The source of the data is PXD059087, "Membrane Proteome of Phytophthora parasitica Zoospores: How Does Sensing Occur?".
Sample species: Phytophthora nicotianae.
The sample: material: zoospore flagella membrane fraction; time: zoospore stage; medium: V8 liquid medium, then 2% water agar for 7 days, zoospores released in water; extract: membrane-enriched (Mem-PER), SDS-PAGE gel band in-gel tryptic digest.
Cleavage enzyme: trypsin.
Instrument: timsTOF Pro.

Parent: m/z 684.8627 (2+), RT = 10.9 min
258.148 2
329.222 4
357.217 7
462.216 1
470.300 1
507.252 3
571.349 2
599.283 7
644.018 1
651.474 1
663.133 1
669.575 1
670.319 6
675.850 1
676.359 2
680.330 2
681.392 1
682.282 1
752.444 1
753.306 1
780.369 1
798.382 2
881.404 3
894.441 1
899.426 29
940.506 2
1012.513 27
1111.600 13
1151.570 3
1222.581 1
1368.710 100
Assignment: GSLVITQAHEDAK (secure, 99%)
Mods: none
Molecular formula: C58H97N17O21
Matched intensity: 44%
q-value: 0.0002
From protein: superoxide dismutase (L914_01718, W2JQN7)
Taxon: Phytophthora nicotianae
Neutral mass: 1367.711 Da
Peptide ends: one end was not made by the enzyme
Matched peaks: y4 462.22, y5 599.28, y6 670.32, y7 798.38, y8 899.43, y9 1012.51, b3 258.15, b4 357.22, b5 470.30, b6 571.35, b11 1151.57, y7-H2O 780.37, y8-H2O 881.40, b7-H2O 681.39, b8-H2O 752.44, a4 329.22, prec-H2O++ 675.85, prec-NH3++ 676.36